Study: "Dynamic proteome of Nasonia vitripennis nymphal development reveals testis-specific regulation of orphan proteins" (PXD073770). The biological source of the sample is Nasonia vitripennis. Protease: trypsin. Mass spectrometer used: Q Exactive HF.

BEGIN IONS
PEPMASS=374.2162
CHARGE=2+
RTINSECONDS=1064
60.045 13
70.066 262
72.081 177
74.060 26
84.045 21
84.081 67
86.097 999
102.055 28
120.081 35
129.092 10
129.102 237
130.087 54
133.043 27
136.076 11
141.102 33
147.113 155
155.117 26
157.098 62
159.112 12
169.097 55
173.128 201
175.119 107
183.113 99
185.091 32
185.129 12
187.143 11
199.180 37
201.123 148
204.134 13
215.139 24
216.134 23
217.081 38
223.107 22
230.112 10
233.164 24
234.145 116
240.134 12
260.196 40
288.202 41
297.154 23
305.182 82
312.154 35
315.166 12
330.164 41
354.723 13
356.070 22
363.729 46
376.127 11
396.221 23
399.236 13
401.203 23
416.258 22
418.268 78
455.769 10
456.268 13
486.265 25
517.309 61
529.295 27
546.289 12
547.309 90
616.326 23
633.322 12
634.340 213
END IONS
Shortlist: {"LSELASK": "confident, 99%"}
Mods: none
Molecular formula: C32H58N8O12
Monoisotopic mass: 746.4174 Da
Backbone bonds with an ion: 6 of 6
Protein: RNA helicase (100119520, A0A7M7QJ42)
Assigned peaks: immonium L/I (86.097); y1-18 (129.102); y6 (634.340); a2 (173.128); y1 (147.113); b2 (201.123); y2 (234.145); b2-18 (183.113); y5 (547.309); y3 (305.182); y4 (418.268); immonium K-17 (84.081); y1-17 (130.087); b3 (330.164); internal-SE (217.081); b3-18 (312.154); immonium E (102.055); y5-18 (529.295); y2-18 (216.134); y6-18 (616.326); internal-SELA (401.203); immonium E-18 (84.045); immonium S (60.045); internal-LA (185.129)